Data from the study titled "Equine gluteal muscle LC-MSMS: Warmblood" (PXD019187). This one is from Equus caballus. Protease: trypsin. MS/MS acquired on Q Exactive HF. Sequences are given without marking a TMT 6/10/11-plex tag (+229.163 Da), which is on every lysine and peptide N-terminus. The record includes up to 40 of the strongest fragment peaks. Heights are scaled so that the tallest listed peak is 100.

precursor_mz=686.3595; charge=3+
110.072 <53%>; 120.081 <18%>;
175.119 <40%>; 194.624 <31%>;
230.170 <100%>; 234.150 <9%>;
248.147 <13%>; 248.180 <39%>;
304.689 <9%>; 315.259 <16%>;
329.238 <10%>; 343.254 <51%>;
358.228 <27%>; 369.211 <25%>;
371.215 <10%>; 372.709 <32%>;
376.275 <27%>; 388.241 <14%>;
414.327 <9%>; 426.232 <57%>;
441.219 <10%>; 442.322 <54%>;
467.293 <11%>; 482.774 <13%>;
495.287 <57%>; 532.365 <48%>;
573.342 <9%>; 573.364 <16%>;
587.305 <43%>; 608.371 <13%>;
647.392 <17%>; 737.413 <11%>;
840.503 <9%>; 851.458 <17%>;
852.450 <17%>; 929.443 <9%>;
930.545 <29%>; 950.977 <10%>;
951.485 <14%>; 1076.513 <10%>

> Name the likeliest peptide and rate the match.
QHIENLFSDLQDGRR
Reliability: almost certain

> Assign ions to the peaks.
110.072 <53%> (Imm-H); 120.081 <18%> (Imm-F);
175.119 <40%> (y1); 194.624 <31%> (y3(2+));
230.170 <100%> (whole tag); 234.150 <9%> (n/a);
248.147 <13%> (b2(2+)); 248.180 <39%> (n/a);
304.689 <9%> (b3(2+)); 315.259 <16%> (n/a);
329.238 <10%> (n/a); 343.254 <51%> (n/a);
358.228 <27%> (b1); 369.211 <25%> (b4(2+));
371.215 <10%> (y3-NH3); 372.709 <32%> (y6(2+));
376.275 <27%> (n/a); 388.241 <14%> (y3);
414.327 <9%> (n/a); 426.232 <57%> (b5(2+));
441.219 <10%> (n/a); 442.322 <54%> (n/a);
467.293 <11%> (a2); 482.774 <13%> (b6(2+));
495.287 <57%> (b2); 532.365 <48%> (n/a);
573.342 <9%> (n/a); 573.364 <16%> (n/a);
587.305 <43%> (n/a); 608.371 <13%> (b3);
647.392 <17%> (n/a); 737.413 <11%> (b4);
840.503 <9%> (n/a); 851.458 <17%> (b5);
852.450 <17%> (b5 isotope); 929.443 <9%> (y8-NH3);
930.545 <29%> (n/a); 950.977 <10%> (n/a);
951.485 <14%> (n/a); 1076.513 <10%> (y9-NH3)

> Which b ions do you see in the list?
b1, b2, b3, b4, b5 and b6.

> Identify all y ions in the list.
y1, y3 and y6.

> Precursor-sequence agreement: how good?
Expected m/z 686.3624; deviation -4.2 ppm.